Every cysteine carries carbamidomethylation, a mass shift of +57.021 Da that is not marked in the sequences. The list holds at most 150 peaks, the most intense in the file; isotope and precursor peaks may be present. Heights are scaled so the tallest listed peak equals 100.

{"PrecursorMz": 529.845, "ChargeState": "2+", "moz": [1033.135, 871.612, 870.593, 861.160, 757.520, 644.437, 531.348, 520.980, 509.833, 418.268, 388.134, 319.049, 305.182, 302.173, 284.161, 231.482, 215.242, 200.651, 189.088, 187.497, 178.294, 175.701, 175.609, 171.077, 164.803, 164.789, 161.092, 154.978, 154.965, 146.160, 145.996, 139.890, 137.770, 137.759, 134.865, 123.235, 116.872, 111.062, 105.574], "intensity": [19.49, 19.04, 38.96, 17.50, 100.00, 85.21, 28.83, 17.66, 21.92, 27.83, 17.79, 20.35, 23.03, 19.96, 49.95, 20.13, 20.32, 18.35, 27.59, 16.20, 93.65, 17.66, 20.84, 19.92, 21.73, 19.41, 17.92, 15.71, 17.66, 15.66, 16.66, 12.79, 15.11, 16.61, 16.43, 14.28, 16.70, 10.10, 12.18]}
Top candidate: STLLLLLTGK
Certainty: 0.99
Mods: none; Chemical formula: C49H91N11O14; Calculated mass: 1057.6747 Da; Matched intensity: 37%; Bond coverage: 5 of 9; Protein: ATP-binding cassette sub-family F member 1 (Abcf1, Q6P542); Measured neutral mass: 1057.675 Da; Order not fixed by the main ion series: S1-T2, T8-K10
Assignments: y7 757.520, y6 644.437, b3-H2O 284.161, y4 418.268, b2 189.088, y3 305.182, b3 302.173, b2-H2O 171.077, a2 161.092

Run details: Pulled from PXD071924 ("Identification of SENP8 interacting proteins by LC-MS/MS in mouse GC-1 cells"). The sample was taken from Mus musculus. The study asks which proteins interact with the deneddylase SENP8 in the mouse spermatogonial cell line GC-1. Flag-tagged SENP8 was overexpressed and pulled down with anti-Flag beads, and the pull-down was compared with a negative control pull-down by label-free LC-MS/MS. Conditions of this sample: strain: GC-1 spermatogonial cell line; material: cell lysate; genotype: Flag-SENP8 overexpression; extract: anti-Flag immunoprecipitation, in-gel digest. The proteins had been digested by trypsin. The measurements were made on Orbitrap Fusion Lumos. Fragment m/z values are singly charged equivalents where a charge could be assigned, and as recorded otherwise.